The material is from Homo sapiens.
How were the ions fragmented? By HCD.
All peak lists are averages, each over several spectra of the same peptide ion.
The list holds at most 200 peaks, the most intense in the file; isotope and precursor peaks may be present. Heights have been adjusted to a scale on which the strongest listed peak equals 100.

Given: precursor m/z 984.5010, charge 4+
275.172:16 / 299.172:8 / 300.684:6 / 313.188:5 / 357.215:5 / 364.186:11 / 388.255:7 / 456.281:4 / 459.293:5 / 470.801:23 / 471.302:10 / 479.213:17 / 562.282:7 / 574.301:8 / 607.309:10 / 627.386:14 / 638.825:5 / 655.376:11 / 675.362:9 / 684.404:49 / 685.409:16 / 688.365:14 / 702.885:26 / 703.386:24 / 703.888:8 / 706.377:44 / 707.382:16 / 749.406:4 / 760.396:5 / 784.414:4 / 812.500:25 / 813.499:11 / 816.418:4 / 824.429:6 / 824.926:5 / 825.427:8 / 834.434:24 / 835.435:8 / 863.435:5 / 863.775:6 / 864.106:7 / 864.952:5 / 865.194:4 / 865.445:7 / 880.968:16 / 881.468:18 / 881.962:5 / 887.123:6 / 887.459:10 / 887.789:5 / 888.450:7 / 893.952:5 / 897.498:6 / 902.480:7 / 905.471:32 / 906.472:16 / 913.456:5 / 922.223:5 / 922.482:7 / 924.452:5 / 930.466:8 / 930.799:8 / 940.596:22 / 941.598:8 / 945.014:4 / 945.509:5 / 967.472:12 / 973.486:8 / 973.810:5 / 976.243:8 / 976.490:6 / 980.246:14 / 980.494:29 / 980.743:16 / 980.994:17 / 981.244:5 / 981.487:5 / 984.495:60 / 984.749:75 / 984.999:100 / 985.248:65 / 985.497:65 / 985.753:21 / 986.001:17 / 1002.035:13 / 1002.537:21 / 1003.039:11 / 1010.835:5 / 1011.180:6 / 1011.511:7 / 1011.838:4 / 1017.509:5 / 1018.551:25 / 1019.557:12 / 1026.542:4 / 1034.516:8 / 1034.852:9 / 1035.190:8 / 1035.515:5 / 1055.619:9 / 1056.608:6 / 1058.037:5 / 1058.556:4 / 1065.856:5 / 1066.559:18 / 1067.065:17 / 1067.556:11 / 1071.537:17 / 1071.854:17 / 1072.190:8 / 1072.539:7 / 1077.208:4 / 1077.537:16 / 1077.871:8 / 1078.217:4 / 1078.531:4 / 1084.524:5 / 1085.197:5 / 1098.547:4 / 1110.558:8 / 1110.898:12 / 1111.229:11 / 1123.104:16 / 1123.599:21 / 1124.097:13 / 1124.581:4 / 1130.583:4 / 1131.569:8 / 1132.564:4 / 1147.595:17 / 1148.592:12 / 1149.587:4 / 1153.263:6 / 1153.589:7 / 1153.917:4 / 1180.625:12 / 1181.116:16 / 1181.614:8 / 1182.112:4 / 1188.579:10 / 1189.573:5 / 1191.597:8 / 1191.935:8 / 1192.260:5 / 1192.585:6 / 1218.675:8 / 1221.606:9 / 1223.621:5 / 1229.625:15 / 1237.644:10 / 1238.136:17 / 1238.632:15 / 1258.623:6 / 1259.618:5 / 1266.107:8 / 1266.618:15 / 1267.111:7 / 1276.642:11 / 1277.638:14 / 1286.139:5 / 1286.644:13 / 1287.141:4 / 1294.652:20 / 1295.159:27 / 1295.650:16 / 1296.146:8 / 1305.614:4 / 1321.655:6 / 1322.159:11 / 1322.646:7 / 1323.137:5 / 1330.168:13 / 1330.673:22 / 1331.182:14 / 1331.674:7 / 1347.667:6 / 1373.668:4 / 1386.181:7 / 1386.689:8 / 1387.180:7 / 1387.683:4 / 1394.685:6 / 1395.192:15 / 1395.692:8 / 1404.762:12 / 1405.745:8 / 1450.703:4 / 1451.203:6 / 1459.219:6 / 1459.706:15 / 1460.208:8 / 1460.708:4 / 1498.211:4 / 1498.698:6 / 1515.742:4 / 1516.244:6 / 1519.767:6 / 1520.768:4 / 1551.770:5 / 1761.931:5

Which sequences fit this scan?
SYLDKVQALEEANNDLENKIQDWYDKKGPAAIQK
Probability correct: 0.99

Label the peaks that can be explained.
275.172	y2+
299.172	int VQA
313.188	int QAL
357.215	int LDK
364.186	b3+
388.255	y3+
456.281	int LDKV
459.293	y4+
470.801	y9++
471.302	y9++ isotope
479.213	b4+
574.301	b10++
607.309	b5+
627.386	y6+
638.825	b11++
684.404	y7+
685.409	y7+ isotope
688.365	b6-H2O+
702.885	y12++
703.386	y12++ isotope
703.888	y12++ 2nd isotope
706.377	b6+
707.382	b6+ isotope
760.396	y13++
812.500	y8+
813.499	y8+ isotope
816.418	b7-H2O+
824.429	y14++
824.926	y14++ isotope
825.427	y21+++
834.434	b7+
835.435	b7+ isotope
863.435	y22+++
863.775	y22+++ isotope
864.106	y22+++ 2nd isotope
880.968	y15++
881.468	y15++ isotope
881.962	y15++ 2nd isotope
887.123	y23+++
887.459	y23+++ isotope
887.789	y23+++ 2nd isotope
888.450	b8-NH3+
905.471	b8+
906.472	b8+ isotope
940.596	y9+
941.598	y9+ isotope
945.014	y16++
945.509	y16++ isotope
980.246	precursor-NH3++++
980.494	precursor-NH3++++ isotope
980.743	precursor-NH3++++ 2nd isotope
980.994	precursor-NH3++++ 3rd isotope
984.495	precursor++++
984.749	precursor++++ isotope
984.999	precursor++++ 2nd isotope
985.248	precursor++++ 3rd isotope
1002.035	y17++
1002.537	y17++ isotope
1003.039	y17++ 2nd isotope
1010.835	y26+++
1011.180	y26+++ isotope
1011.511	y26+++ 2nd isotope
1011.838	y26+++ 3rd isotope
1018.551	b9+
1019.557	b9+ isotope
1034.516	y27+++
1034.852	y27+++ isotope
1035.190	y27+++ 2nd isotope
1035.515	y27+++ 3rd isotope
1055.619	y10+
1056.608	y10+ isotope
1058.037	y18-NH3++
1058.556	y18-NH3++ isotope
1066.559	y18++
1067.065	y18++ isotope
1067.556	y18++ 2nd isotope
1077.208	y28+++
1084.524	b27+++
1123.104	y19++
1123.599	y19++ isotope
1124.097	y19++ 2nd isotope
1124.581	y19++ 3rd isotope
1130.583	b10-NH3+
1147.595	b10+
1148.592	b10+ isotope
1149.587	b10+ 2nd isotope
1180.625	y20++
1181.116	y20++ isotope
1181.614	y20++ 2nd isotope
1182.112	y20++ 3rd isotope
1218.675	y11+
1237.644	y21++
1238.136	y21++ isotope
1238.632	y21++ 2nd isotope
1258.623	b11-H2O+
1259.618	b11-H2O+ isotope
1266.107	b22++
1266.618	b22++ isotope
1267.111	b22++ 2nd isotope
1276.642	b11+
1277.638	b11+ isotope
1286.139	y22-NH3++
1286.644	y22-NH3++ isotope
1287.141	y22-NH3++ 2nd isotope
1294.652	y22++
1295.159	y22++ isotope
1295.650	y22++ 2nd isotope
1296.146	y22++ 3rd isotope
1321.655	y23-NH3++
1322.159	y23-NH3++ isotope
1322.646	y23-NH3++ 2nd isotope
1323.137	y23-NH3++ 3rd isotope
1330.168	y23++
1330.673	y23++ isotope
1331.182	y23++ 2nd isotope
1331.674	y23++ 3rd isotope
1347.667	b12+
1386.181	y24-NH3++
1386.689	y24-NH3++ isotope
1387.180	y24-NH3++ 2nd isotope
1387.683	y24-NH3++ 3rd isotope
1394.685	y24++
1395.192	y24++ isotope
1395.692	y24++ 2nd isotope
1404.762	y12+
1405.745	y12+ isotope
1450.703	y25-NH3++
1451.203	y25-NH3++ isotope
1459.219	y25++
1459.706	y25++ isotope
1460.208	y25++ 2nd isotope
1460.708	y25++ 3rd isotope
1498.211	b25++
1498.698	b25++ isotope
1515.742	y26++
1516.244	y26++ isotope

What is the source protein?
Keratin, type I cytoskeletal 9 (KRT9, P35527), residues 166 to 199.

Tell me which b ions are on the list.
b3, b4, b5, b6, b7, b8, b9, b10, b11, b12, b22, b25 and b27.

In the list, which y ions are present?
y2, y3, y4, y6, y7, y8, y9, y10, y11, y12, y13, y14, y15, y16, y17, y18, y19, y20, y21, y22, y23, y24, y25, y26, y27 and y28.

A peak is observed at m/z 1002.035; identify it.
The identity of the m/z 1002.035 peak is y17++: the last 17 residues (NKIQDWYDKKGPAAIQK), charge 2+.